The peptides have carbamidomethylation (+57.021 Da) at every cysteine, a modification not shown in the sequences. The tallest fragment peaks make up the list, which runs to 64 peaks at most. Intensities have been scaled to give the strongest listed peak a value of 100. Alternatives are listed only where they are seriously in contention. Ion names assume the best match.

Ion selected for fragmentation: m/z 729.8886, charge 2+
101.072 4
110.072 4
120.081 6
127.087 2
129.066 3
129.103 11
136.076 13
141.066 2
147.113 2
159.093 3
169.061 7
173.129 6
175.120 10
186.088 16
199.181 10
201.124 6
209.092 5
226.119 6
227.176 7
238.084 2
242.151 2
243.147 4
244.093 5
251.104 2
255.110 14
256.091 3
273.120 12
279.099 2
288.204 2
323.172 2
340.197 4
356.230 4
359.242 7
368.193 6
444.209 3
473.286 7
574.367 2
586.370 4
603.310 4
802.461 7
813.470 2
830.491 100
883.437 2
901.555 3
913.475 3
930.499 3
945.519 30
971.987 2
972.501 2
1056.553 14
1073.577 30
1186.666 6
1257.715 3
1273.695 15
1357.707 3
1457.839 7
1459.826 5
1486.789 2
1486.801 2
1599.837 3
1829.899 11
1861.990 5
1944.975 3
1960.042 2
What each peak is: 175.120 is y1+ +R | 288.204 is y2+ +L | 359.242 is y3+ +A | 473.286 is y4+ +N | 586.370 is y5+ +L | 830.491 is y7+ +PF | 945.519 is y8+ +D | 1073.577 is y9+ +Q | 1186.666 is y10+ +L | 1273.695 is y11+ +S | 186.088 is b2+ +GQ | 273.120 is b3+ +S | 813.470 is y7-NH3+ | 1056.553 is y9-NH3+ | 169.061 is b2-NH3+ | 255.110 is b3-H2O+ | 256.091 is b3-NH3+ | 368.193 is b4-H2O+ | 173.129 is internal SL-CO | 201.124 is internal SL | 242.151 is internal LQ | 244.093 is internal QD | 444.209 is internal SLQD | 101.072 is imm Q | 120.081 is imm F
Best hit: GQSLQDPFLNALR
Assignment confidence: 0.99
Chemical formula: C64H103N19O20
Theoretical neutral mass: 1457.7627 Da
Mass error: -0.0 ppm
Bonds covered: 10 of 12
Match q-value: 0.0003
Protein's organism: Enterobacter cloacae
Precursor neutral mass: 1457.763 Da
Order taken from the database: G1-Q2, P7-F8

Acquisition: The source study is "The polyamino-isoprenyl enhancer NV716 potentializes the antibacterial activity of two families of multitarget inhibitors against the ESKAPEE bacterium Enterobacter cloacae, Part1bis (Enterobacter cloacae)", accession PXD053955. The biological material was derived from Enterobacter cloacae. Conditions of this sample: strain: ATCC 23355; material: cell lysate; extract: streptavidin enrichment of click-labelled proteins. Proteins were digested with trypsin. The mass spectrometer was Q Exactive Plus. The peak lists were processed by MaxQuant, which moves fragments of known charge to their 1+ m/z.